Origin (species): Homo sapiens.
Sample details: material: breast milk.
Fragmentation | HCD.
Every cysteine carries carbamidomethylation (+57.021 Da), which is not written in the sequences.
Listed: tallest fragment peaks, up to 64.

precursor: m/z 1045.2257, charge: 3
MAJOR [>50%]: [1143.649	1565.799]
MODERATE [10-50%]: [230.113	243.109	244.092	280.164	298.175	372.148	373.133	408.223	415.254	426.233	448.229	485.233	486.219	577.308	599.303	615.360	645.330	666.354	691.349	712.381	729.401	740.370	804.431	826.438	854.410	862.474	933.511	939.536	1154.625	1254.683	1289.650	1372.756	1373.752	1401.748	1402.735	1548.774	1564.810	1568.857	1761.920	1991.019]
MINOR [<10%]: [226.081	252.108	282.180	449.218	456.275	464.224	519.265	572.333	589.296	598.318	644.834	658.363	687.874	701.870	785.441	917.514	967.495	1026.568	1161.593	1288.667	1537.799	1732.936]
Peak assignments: b2-H2O (226.081) | int TQ (230.113) | b2 (244.092) | int HN (252.108) | int PVT-H2O (280.164) | int PLA (282.180) | int PVT (298.175) | b3 (373.133) | y4 (415.254) | int LNPT (426.233) | int PVHN (448.229) | int PTHQ (464.224) | b4 (486.219) | y11++ (572.333) | int PTHQI (577.308) | b5 (599.303) | int PLAPVH (615.360) | b11++ (645.330) | int PVHNPI (658.363) | y6 (666.354) | b12++ (701.870) | b6 (712.381) | int PTHQIY (740.370) | b7 (826.438) | y8 (862.474) | y9 (933.511) | y11 (1143.649) | y21++ (1154.625) | b10 (1161.593) | y12-NH3 (1254.683) | b11 (1289.650) | y13 (1372.756) | y13 isotope (1373.752) | b12 (1402.735) | a13 (1537.799) | b13-NH3 (1548.774) | b13 (1565.799) | y15 (1568.857) | b15 (1761.920) | b17 (1991.019)
Leading candidate: N(deam)QELLLNPTHQIYPVTQPLAPVHNPISV (more likely than not, 70%) or NQ(deam)ELLLNPTHQIYPVTQPLAPVHNPISV (less likely, 25%)
Organism: Homo sapiens
Measured neutral mass: 3132.655 Da